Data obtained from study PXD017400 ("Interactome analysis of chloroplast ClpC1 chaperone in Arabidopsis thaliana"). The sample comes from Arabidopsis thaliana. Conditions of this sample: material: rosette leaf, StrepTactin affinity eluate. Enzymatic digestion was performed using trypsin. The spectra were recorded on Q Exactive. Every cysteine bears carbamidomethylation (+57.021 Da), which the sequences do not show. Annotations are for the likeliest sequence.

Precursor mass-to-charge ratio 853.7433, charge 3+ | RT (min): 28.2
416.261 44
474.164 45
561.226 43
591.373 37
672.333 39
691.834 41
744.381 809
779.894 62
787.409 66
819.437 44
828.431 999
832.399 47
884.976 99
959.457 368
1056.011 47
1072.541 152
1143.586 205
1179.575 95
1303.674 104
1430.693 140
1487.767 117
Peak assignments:
1303.67	y16
1487.77	y18
744.38	y18^2
779.89	y19^2
828.43	y20^2
884.98	y21^2
561.23	b5
819.44	y20-H2O^2
474.16	int DGWD
Call: TTDGWDDLPAPSGGGGGGGGSAVSSKLR [0.60]
Observed mass: 2558.208 Da